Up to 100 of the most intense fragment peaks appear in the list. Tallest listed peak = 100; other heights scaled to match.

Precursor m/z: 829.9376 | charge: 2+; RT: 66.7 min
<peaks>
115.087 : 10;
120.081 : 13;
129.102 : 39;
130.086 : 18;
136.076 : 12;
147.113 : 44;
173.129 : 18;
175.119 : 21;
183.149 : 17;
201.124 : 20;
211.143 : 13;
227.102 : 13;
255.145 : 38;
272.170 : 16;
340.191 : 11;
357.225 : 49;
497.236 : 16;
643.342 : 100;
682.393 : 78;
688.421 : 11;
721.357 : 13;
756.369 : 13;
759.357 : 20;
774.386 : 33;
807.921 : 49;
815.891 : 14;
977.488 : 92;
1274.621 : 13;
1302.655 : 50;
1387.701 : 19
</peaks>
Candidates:
  TVRPIDC[+57.0215]EVGFLPR (confidence 0.99)
Monoisotopic mass: 1657.8610 Da
Precursor error: -0.2 ppm
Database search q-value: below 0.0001
From protein: Polyribonucleotide nucleotidyltransferase (pnp, A1B5P9)
Position in protein: 326-339
Organism: Paracoccus denitrificans
Stretches of unproven order: T1-V2, P4-D6, C7-E8, V9-F11
Peaks accounted for: y8 at 977.488, b6 at 682.393, y11 at 1302.655, b3 at 357.225, y2-NH3 at 255.145, y1 at 175.119, b2 at 201.124, b12 at 1387.701, a2 at 173.129, int PI-CO at 183.149, y2 at 272.170, Imm-F at 120.081, b11 at 1274.621, int PI at 211.143, y6 at 688.421

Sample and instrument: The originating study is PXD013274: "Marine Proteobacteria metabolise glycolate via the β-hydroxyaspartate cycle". The sample was sourced from Paracoccus denitrificans PD1222. Sample details: strain: PD1222; material: cells; time: mid-exponential phase; extract: SDS lysate, tryptic peptides (SP3). Proteolysis: trypsin. Data acquired on Q Exactive.